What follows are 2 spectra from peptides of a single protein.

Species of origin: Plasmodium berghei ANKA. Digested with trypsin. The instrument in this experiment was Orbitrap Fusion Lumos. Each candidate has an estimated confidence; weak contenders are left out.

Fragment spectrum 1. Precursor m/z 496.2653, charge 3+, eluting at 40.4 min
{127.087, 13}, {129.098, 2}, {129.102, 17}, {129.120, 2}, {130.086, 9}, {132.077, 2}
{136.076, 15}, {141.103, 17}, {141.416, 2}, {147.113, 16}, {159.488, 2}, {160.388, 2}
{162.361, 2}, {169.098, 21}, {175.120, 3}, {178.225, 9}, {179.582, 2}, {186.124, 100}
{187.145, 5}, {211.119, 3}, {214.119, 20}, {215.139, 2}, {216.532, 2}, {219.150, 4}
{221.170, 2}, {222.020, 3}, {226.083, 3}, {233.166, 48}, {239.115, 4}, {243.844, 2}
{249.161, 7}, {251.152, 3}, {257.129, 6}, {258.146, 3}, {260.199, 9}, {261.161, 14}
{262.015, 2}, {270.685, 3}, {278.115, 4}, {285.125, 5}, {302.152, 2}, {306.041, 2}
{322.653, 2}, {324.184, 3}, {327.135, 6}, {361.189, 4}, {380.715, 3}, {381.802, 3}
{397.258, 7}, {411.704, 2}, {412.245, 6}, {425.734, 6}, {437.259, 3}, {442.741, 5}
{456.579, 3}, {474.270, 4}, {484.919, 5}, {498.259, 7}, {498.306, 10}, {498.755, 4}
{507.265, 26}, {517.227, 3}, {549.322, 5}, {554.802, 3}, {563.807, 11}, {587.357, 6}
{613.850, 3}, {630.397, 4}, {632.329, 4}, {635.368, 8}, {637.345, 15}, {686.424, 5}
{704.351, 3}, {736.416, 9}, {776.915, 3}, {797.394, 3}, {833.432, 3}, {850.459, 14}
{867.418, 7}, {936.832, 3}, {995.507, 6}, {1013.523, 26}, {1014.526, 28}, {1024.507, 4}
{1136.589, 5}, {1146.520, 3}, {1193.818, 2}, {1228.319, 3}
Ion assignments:
147.113: y1 +K
260.199: y2 +L
397.258: y3 +H
498.306: y4 +T
635.368: y5 +H
736.416: y6 +T
850.459: y7 +N
425.734: y7²⁺
1013.523: y8 +Y
507.265: y8²⁺
563.807: y9²⁺ +I
214.119: b2 +NV
361.189: b3 +F
474.270: b4 +I
129.102: y1-H2O
130.086: y1-NH3
833.432: y7-NH3
995.507: y8-H2O
498.259: y8-H2O²⁺
498.755: y8-NH3²⁺
554.802: y9-H2O²⁺
186.124: a2
211.119: internal-TH-CO
233.166: internal-FI-CO
239.115: internal-TH
251.152: internal-HL
261.161: internal-FI
278.115: internal-YN
136.076: immonium Y
1014.526: y8+i
Best hit: NVFIYNTHTHLK
Estimated confidence: near certain, 99%

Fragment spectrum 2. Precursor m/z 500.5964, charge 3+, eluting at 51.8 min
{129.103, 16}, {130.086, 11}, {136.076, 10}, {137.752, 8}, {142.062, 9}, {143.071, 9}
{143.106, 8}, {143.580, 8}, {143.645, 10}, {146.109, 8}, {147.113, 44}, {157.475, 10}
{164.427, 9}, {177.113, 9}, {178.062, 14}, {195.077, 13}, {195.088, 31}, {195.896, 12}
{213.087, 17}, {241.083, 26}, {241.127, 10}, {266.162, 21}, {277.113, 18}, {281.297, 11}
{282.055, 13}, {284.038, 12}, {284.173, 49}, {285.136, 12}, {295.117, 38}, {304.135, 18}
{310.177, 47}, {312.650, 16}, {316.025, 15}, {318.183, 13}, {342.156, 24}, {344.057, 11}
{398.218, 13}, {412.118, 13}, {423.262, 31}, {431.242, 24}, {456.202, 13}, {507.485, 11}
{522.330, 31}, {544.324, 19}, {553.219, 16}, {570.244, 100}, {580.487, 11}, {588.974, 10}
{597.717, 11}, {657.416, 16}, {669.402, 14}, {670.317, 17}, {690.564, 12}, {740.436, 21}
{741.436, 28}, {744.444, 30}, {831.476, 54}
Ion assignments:
147.113: y1 +K
284.173: y2 +H
431.242: y3 +F
544.324: y4 +L
657.416: y5 +L
744.444: y6 +S
831.476: y7 +S
195.088: b2 +GH
342.156: b3 +F
456.202: b4 +N
570.244: b5 +N
129.103: y1-H2O
130.086: y1-NH3
266.162: y2-H2O
553.219: b5-NH3
277.113: b5-NH3²⁺
285.136: internal-HF
398.218: internal-LFH
Best hit: GHFNNVSSLLFHK
Estimated confidence: near certain, 99%

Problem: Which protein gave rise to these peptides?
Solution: Coatomer alpha subunit, putative (PBANKA_0105400, A0A509AAJ9).

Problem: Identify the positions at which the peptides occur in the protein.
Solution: GHFNNVSSLLFHK (289-301), NVFIYNTHTHLK (645-656).

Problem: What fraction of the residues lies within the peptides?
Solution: Covered residues: 25/1383 (2%).